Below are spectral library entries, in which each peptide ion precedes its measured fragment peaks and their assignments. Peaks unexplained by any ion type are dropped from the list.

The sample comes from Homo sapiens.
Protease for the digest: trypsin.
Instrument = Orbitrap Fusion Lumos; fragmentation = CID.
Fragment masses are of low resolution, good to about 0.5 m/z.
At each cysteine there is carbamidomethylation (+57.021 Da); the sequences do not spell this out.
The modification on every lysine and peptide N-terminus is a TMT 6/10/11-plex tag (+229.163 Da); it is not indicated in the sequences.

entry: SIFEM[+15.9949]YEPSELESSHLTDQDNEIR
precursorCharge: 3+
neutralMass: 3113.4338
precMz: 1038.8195
M/Z INTENSITY Annotation
531.38 54 y4
532.37 22 y4 isotope
706.48 24 b4
774.47 69 y6
775.47 44 y6 isotope
853.51 19 b5
889.56 32 y7
890.52 22 y7 isotope
972.58 70 y8-H2O
985.84 78 y17++
990.54 100 y8
1103.59 55 y9
1145.63 89 b7
1240.71 29 y10
END
Reliability: near certain